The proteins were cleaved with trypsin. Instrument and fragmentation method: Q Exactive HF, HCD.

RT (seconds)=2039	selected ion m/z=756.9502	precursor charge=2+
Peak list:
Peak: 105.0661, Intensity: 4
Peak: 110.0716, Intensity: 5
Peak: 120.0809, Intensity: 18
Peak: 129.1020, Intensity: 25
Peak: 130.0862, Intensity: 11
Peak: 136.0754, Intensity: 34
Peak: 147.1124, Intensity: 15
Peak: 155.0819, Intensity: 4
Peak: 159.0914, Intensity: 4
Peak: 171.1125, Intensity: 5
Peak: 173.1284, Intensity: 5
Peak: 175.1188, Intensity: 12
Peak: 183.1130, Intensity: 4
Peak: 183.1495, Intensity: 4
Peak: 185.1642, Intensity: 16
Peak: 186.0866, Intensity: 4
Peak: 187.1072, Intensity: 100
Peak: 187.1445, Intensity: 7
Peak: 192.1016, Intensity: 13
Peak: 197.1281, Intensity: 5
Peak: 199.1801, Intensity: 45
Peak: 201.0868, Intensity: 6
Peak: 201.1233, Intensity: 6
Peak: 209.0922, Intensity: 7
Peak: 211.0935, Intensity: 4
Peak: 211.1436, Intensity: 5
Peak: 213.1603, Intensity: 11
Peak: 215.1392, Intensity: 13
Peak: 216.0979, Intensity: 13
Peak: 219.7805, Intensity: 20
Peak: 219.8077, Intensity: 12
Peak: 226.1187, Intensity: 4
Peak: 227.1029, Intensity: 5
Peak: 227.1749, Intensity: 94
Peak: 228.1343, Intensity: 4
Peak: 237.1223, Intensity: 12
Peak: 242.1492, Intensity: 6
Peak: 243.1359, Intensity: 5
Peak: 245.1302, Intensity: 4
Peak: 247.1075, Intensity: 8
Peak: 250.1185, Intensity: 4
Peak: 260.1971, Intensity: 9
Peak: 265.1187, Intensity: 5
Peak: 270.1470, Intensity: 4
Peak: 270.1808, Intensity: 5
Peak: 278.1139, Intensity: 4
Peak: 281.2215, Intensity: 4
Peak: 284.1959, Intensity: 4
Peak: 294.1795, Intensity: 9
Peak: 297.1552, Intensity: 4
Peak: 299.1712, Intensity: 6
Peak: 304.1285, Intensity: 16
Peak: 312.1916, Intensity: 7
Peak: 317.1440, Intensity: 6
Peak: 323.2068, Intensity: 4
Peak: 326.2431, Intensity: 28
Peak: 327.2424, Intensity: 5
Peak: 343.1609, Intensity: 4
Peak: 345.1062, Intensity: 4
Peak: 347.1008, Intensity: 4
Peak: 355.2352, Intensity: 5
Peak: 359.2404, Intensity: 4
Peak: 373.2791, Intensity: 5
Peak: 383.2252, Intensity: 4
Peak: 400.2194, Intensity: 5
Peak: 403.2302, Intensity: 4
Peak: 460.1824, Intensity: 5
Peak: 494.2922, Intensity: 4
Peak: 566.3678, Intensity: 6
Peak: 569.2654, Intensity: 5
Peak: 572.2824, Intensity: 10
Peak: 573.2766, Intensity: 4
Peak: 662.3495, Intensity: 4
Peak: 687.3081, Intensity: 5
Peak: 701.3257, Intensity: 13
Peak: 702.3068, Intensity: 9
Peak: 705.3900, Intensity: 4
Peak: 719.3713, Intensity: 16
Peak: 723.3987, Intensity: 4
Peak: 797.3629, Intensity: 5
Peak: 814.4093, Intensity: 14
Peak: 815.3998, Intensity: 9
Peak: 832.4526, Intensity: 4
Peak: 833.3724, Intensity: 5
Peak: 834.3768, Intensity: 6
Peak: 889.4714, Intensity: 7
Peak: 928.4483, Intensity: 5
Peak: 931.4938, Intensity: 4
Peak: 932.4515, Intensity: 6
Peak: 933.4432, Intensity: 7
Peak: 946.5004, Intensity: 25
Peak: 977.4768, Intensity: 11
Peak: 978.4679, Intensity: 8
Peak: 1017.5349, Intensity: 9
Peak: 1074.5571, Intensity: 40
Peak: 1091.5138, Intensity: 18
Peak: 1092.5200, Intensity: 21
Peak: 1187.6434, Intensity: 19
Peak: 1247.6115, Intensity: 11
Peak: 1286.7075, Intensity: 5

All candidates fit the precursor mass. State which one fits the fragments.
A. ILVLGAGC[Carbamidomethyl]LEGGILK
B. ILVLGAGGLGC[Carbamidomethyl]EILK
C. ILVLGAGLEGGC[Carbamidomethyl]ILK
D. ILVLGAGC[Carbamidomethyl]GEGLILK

Answer: B

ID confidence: good, 90%
Annotated peaks:
y1-H2O: 129.1020
y1-NH3: 130.0862
y1: 147.1124
int. GAG: 186.0866
a2: 199.1801
b2: 227.1749
int. GGL: 228.1343
int. LGA: 242.1492
y2: 260.1971
int. VLG: 270.1808
int. LGAG: 299.1712
b3: 326.2431
int. GC[Carbamidomethyl]E: 347.1008
y3: 373.2791
int. LGC[Carbamidomethyl]E: 460.1824
y5: 662.3495
y6: 719.3713
y7: 832.4526
y8: 889.4714
y9: 946.5004
y10: 1017.5349
y11: 1074.5571
y12: 1187.6434
y13: 1286.7075